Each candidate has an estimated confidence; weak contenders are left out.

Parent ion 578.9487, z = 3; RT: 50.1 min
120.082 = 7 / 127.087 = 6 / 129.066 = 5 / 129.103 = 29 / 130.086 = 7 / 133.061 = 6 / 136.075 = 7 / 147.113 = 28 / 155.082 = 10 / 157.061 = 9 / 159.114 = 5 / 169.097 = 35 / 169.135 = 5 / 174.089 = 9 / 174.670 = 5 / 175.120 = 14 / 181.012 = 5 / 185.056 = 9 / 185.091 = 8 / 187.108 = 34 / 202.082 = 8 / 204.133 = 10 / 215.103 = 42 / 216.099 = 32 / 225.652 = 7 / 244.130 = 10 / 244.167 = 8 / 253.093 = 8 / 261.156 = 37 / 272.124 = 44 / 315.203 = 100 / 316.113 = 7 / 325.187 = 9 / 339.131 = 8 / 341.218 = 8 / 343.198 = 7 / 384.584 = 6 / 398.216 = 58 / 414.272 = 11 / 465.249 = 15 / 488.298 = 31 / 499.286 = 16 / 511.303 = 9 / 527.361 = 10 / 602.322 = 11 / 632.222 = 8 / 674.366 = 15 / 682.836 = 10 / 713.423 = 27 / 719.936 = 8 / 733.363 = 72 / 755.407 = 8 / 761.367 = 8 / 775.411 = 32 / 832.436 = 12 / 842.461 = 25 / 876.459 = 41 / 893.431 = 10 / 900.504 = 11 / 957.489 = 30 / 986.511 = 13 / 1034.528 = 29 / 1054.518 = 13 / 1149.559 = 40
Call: VDGVSQDGTTTYIHNK, 0.99
PTMs: none
Bond coverage: 12 of 15
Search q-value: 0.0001
Neutral mass: 1733.824 Da
Order taken from the database: V1-D2, S5-Q6, G8-T9
Annotated peaks:
129.103	y1-H2O
130.086	y1-NH3
136.075	Imm-Y
147.113	y1
187.108	a2
215.103	b2
244.130	a3
261.156	y2
272.124	b3
398.216	y3
511.303	y4
674.366	y5
682.836	y12++
775.411	y6
876.459	y7
1034.528	y9
1149.559	y10
Likely also present: NSDEADLVPAK (2+), giving b2 202.082, y3 315.203, y4 414.272, b6 632.222, y7 713.423, y8 842.461, y9 957.489

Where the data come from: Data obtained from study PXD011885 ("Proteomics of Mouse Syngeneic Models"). The sample analysed here came from Mus musculus. Lysis in 100 mM sodium carbonate; 20,000 g pellet as membrane fraction solubilised in RIPA; FASP digestion with trypsin/LysC; nano-LC C18 EASY-Spray column on Q Exactive, label-free (LFQ). Digest: trypsin. Fragmentation: HCD; instrument: Q Exactive.